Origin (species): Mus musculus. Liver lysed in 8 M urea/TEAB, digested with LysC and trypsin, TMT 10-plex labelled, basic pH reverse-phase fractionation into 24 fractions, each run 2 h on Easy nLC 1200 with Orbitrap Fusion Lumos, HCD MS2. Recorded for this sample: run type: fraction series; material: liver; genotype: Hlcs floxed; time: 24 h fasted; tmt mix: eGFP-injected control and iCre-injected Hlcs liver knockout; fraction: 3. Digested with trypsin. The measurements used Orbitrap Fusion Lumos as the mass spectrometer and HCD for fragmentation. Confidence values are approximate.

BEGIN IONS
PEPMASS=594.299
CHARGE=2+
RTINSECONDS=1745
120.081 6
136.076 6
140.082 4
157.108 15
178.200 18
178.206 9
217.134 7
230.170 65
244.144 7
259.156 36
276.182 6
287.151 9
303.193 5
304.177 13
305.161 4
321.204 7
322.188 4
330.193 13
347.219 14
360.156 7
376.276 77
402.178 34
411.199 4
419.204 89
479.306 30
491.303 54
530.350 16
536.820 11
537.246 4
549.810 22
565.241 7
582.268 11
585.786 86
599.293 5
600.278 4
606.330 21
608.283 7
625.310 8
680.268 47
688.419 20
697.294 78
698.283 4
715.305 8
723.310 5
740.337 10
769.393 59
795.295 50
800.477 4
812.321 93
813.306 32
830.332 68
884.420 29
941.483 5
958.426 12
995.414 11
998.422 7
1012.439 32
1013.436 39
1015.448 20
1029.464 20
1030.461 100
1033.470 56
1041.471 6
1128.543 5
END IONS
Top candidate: RFDYDDK(tmt)
Confidence in the match: confident
Modified residues: a TMT 6/10/11-plex tag on K7; Molecular formula: C50[13C]4H79N12[15N]O17; Share of listed intensity explained: 54%; Source protein: Cytochrome P450 2E1 (Cyp2e1, Q05421); Position in protein: 188-194; Species: Mus musculus; Neutral mass: 1186.583 Da
Annotation: 120.081 immonium F, 136.076 immonium Y, 230.170 whole tag, 276.182 a2, 287.151 b2-NH3, 304.177 b2, 376.276 y1, 402.178 b3-NH3, 419.204 b3, 491.303 y2, 565.241 b4-NH3, 582.268 b4, 585.786 precursor-NH3++, 606.330 y3, 680.268 b5-NH3, 697.294 b5, 769.393 y4, 795.295 b6-NH3, 812.321 b6, 884.420 y5